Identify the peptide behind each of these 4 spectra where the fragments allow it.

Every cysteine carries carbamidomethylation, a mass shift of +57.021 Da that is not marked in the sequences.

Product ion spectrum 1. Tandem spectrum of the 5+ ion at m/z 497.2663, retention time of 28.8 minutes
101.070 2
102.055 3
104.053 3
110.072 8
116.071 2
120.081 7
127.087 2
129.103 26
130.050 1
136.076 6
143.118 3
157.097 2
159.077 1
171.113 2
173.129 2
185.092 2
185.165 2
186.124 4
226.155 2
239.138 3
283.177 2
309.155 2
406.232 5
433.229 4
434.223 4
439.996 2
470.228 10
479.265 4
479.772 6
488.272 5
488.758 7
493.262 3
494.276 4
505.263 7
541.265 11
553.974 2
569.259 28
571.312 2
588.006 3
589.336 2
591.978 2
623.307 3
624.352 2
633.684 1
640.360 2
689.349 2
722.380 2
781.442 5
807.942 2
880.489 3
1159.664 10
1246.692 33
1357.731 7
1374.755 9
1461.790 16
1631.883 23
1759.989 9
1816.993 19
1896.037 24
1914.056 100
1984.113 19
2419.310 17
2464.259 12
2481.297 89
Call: GRM(+15.99)HAPGKGLSQSALPYRRSVPT
Probability: 0.90
Molecular formula: C106H176N36O31S
Calculated monoisotopic mass: 2481.3023 Da
Backbone bonds with an ion: 9 of 22
Measured neutral mass: 2481.295 Da
Order taken from the database: G1-A5, G9-L10, A14-L15, P16-T23
Peak labels: y8^2+ 488.272, y10 1159.664, y11 1246.692, y12 1374.755, y13 1461.790, y15 1631.883, y16 1759.989, y16^2+ 880.489, y17 1816.993, y18 1914.056, b5 569.259, y1-18 102.055, y8-18^2+ 479.265, y12-17 1357.731, y13-18^2+ 722.380, y15-17^2+ 807.942, y18-18 1896.037, b4-64 434.223, b5-64 505.263, b14-17^2+ 689.349, a5 541.265, internal GL-28 143.118, internal SA 159.077, internal GL 171.113, internal GK 186.124, internal PGK 283.177, imm Q 101.070, imm M 104.053, imm H 110.072, imm Y 136.076

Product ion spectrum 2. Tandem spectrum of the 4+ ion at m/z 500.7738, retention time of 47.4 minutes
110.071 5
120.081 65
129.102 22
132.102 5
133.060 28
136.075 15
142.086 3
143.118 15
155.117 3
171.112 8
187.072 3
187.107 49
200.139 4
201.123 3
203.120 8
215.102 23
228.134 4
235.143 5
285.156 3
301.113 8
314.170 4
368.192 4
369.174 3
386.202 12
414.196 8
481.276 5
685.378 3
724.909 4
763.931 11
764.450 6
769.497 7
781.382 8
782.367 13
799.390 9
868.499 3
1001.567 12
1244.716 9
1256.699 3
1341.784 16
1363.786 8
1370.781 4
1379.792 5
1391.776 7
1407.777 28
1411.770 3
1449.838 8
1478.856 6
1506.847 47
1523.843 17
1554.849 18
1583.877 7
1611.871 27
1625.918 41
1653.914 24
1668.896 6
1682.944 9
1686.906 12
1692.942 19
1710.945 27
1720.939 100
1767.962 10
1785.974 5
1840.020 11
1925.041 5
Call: DVVYALKRQGRTLYGFGG
Probability: 0.90
Molecular formula: C91H142N26O25
Calculated monoisotopic mass: 1999.0639 Da
Backbone bonds with an ion: 6 of 17
Measured neutral mass: 1999.066 Da
Order taken from the database: D1-V2, A5-G15
Peak labels: y2 133.060, y14 1523.843, y15 1686.906, y16 1785.974, b2 215.102, b3 314.170, b15 1720.939, b17 1925.041, y15-18 1668.896, y16-18 1767.962, a2 187.107, a15 1692.942, imm F 120.081, imm Y 136.075

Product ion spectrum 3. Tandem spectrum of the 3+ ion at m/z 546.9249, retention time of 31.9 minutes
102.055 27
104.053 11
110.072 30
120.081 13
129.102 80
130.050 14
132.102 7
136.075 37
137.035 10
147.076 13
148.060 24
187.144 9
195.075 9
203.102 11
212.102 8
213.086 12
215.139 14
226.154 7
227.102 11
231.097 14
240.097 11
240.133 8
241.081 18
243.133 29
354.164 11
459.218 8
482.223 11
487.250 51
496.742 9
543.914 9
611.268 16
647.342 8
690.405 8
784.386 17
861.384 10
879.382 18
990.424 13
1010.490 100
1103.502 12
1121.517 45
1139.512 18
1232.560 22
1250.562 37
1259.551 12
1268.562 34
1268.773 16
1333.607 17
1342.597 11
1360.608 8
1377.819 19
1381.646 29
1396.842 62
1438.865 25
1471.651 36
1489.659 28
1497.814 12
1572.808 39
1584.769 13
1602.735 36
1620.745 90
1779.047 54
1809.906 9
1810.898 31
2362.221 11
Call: QELEEPEERHTEL
Probability: 0.99
Molecular formula: C68H107N19O28
Calculated monoisotopic mass: 1637.7533 Da
Backbone bonds with an ion: 6 of 12
Measured neutral mass: 1637.753 Da
Order taken from the database: Q1-E2, P6-E7, E8-E12
Peak labels: y1 132.102, y6 784.386, y8 1010.490, y9 1139.512, y10 1268.562, y11 1381.646, y2-18 243.133, y8-18^2+ 496.742, y9-18 1121.517, y10-18 1250.562, b2-18 240.097, b2-17 241.081, b3-17 354.164, b4-18 482.223, b5-18 611.268, b10-18 1259.551, b11-18 1360.608, b12-18 1489.659, imm E 102.055, imm H 110.072

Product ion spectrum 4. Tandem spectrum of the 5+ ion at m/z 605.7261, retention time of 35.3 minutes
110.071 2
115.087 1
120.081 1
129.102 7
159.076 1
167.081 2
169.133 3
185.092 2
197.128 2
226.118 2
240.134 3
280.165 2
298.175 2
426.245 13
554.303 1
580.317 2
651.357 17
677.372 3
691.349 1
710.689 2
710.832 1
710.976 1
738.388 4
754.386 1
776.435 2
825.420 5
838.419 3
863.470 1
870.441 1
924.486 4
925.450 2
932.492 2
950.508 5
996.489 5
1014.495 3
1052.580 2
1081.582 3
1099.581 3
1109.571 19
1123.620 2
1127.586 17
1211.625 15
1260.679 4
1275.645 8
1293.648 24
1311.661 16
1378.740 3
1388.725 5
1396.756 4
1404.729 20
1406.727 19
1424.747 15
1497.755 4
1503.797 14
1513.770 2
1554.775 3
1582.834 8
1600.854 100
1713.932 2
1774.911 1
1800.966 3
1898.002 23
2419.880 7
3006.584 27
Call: KLIM(+15.99)EYLPYGSLRDYLQKHKERID
Probability: 0.40
Competing matches: DGKAHFLQLRKDFDQKRATIQFHQP 0.15
Another sequence also explains some of the peaks.
Measured neutral mass: 3023.594 Da
Peak labels for the first candidate: y12 1600.854, y13 1713.932, y14 1800.966, b11 1311.661, b12 1424.747, y12-18 1582.834, b3-18^2+ 169.133, b11-18 1293.648, b12-18 1406.727, a12 1396.756, imm H 110.071

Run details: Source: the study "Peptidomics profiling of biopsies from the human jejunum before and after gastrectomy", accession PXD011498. Taxon: Homo sapiens. The study asks whether the peptide hormone content of the human jejunum changes after total gastrectomy, which could explain the raised plasma GLP-1 and PYY seen after surgery. Jejunal biopsies taken at surgery were compared with endoscopic biopsies from the same site after surgery, using intact-peptide LC-MS/MS. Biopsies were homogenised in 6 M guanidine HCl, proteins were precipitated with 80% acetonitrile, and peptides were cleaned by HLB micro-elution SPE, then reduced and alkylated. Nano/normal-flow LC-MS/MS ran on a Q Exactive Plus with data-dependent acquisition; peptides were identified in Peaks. The peptides under study were measured in the absence of a protease digestion step.